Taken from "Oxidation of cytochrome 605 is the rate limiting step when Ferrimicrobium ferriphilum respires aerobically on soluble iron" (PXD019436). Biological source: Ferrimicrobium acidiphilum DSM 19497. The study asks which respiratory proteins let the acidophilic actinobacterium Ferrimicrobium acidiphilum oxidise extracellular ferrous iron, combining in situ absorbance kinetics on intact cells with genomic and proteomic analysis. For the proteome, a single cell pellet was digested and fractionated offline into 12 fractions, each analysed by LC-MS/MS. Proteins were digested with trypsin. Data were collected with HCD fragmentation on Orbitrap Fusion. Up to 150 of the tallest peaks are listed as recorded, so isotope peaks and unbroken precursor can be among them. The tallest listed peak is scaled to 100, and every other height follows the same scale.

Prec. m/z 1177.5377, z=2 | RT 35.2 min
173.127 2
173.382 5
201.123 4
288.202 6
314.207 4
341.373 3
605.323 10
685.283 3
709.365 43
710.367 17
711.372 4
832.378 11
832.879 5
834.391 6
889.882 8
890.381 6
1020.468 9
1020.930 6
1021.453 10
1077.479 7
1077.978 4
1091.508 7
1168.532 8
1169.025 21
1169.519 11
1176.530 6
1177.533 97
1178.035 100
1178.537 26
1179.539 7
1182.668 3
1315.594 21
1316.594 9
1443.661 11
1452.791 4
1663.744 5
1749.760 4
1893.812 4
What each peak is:
y2: 288.202
y5: 605.323
y7: 834.391
y8: 1020.468
y9: 1091.508
y11: 1315.594
y12: 1443.661
y14: 1663.744
y14++: 832.378
y15++: 889.882
y16: 1893.812
y17++: 1020.930
y18++: 1077.479
b2: 201.123
b3: 314.207
b15: 1749.760
b9-H2O: 1021.453
a2: 173.127
precursor-H2O++: 1168.532
precursor-NH3++: 1169.025
precursor++: 1177.533
y14++ isotope: 832.879
y15++ isotope: 890.381
y18++ isotope: 1077.978
precursor-NH3++ isotope: 1169.519
precursor++ isotope: 1178.035
precursor++ 2nd isotope: 1178.537
y11 isotope: 1316.594
Ranking:
#1 SLLFDDGYQHSAWNDSTELR - 0.99
Modified residues: none
Elemental formula: C103H148N28O36
Theoretical neutral mass: 2353.0611 Da
Precursor mass error: -0.1 ppm
Intensity explained: 82%
Source protein: Aspartyl/asparaginyl beta-hydroxylase (FEAC_21390, A0A0D8FS92)
Location: 200-219
Neutral mass: 2353.061 Da